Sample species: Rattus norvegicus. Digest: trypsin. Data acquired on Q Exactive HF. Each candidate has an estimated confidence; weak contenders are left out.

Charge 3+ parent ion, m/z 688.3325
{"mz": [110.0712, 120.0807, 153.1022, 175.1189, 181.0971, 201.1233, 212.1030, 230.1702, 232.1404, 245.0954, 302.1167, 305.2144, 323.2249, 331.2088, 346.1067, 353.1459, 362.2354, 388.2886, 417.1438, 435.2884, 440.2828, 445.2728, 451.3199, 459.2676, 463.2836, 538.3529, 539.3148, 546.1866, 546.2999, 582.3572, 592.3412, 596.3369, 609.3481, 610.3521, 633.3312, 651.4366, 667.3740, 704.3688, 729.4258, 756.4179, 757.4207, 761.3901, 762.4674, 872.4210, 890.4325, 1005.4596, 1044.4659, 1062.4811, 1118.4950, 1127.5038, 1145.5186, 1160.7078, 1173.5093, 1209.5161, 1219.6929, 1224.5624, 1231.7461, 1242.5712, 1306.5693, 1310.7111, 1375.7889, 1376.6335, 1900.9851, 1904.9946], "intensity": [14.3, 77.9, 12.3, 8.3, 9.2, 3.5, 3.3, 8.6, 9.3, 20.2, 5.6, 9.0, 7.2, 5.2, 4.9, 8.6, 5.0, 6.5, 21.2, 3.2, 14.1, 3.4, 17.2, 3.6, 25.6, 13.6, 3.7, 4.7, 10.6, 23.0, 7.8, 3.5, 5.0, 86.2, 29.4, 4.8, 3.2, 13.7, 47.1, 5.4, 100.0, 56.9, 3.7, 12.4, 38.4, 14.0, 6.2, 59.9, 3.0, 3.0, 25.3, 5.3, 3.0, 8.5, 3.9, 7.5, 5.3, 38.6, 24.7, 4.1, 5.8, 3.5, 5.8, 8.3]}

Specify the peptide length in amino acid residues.
The peptide is 17 residues long.

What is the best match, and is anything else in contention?
(+304.21)-GTFFPM(+15.99)GDEGASSQVGR - very high

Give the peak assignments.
[(175.1189, "y1"), (232.1404, "y2"), (331.2088, "y3"), (459.2676, "y4"), (546.2999, "y5"), (633.3312, "y6"), (704.3688, "y7"), (761.3901, "y8"), (890.4325, "y9"), (1005.4596, "y10"), (1062.4811, "y11"), (1209.5161, "y12"), (1306.5693, "y13"), (362.2354, "b1"), (463.2836, "b2"), (610.3521, "b3"), (757.4207, "b4"), (872.4210, "y9-H2O"), (1044.4659, "y11-H2O"), (1145.5186, "y12-CH4SO"), (1242.5712, "y13-CH4SO"), (445.2728, "b2-H2O"), (592.3412, "b3-H2O"), (435.2884, "a2"), (582.3572, "a3"), (729.4258, "a4"), (245.0954, "PM(+15.99) internal"), (302.1167, "PM(+15.99)G internal"), (417.1438, "PM(+15.99)GD internal"), (546.1866, "PM(+15.99)GDE internal"), (120.0807, "imm. F"), (305.2144, "whole tag")]